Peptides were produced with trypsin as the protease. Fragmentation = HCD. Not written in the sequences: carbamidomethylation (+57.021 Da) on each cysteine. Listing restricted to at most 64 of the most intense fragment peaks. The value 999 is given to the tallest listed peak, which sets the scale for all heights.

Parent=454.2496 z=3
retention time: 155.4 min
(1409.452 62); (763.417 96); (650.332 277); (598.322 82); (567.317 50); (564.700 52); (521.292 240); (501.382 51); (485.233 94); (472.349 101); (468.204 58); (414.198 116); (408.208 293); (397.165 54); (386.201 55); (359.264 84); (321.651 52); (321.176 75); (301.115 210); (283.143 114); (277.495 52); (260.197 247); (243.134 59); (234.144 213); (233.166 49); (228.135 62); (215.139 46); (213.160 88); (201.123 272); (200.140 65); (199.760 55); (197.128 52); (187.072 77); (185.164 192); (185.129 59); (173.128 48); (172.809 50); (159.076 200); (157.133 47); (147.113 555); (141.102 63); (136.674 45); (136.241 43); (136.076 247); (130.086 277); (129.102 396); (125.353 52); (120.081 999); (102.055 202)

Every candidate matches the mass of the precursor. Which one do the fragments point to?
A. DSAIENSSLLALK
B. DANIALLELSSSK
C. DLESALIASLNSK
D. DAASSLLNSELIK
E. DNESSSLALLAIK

Choice B, DANIALLELSSSK. Matched b and y ions per candidate: 2 for A, 12 for B, 2 for C, 3 for D and 2 for E.

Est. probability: 99%
Peak identities:
- E immonium, 102.055
- y_1-H2O, 129.102
- y_1-NH3, 130.086
- y_1, 147.113
- int(IA-CO), 157.133
- a_2, 159.076
- int(LS-CO), 173.128
- int(IA), 185.129
- b_2, 187.072
- int(NI-CO), 200.140
- int(LS), 201.123
- int(LE-CO), 215.139
- int(NI), 228.135
- y_2, 234.144
- int(LE), 243.134
- b_3, 301.115
- y_3, 321.176
- a_4, 386.201
- b_4-NH3, 397.165
- y_4, 408.208
- b_4, 414.198
- b_5-NH3, 468.204
- b_5, 485.233
- y_5, 521.292
- b_6, 598.322
- y_6, 650.332
- y_7, 763.417